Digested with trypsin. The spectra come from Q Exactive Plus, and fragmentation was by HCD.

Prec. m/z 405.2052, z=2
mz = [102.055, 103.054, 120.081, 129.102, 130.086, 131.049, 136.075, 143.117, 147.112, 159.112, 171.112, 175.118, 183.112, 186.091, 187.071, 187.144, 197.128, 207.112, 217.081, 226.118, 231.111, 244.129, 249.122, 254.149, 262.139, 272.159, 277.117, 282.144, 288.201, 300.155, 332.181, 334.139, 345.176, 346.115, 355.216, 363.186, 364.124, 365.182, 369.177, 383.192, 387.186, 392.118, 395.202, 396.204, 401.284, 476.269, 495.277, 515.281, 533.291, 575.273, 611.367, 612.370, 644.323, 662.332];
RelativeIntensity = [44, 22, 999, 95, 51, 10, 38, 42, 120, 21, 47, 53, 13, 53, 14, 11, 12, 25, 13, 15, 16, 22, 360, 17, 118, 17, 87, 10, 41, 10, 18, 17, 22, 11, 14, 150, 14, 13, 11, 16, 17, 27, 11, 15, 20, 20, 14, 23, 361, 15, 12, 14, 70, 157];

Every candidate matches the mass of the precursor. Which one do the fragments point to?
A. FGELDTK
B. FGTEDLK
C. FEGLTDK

C, i.e. FEGLTDK. The b and y ion matches total 5 for A, 2 for B and 8 for C.

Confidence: very high
Fragment ions:
120.081 imm F
533.291 y5
249.122 a2
662.332 y6
363.186 y3
147.112 y1
262.139 y2
129.102 y1-H2O
277.117 b2
644.323 y6-H2O
130.086 y1-NH3
171.112 int. GL
102.055 imm E
143.117 int. GL-CO
515.281 y5-H2O
345.176 y3-H2O
244.129 y2-H2O
476.269 y4
334.139 b3
272.159 int. GLT
254.149 int. GLT-H2O
387.186 int. GLTD
187.071 int. EG
217.081 int. TD
282.144 int. EGL-H2O
300.155 int. EGL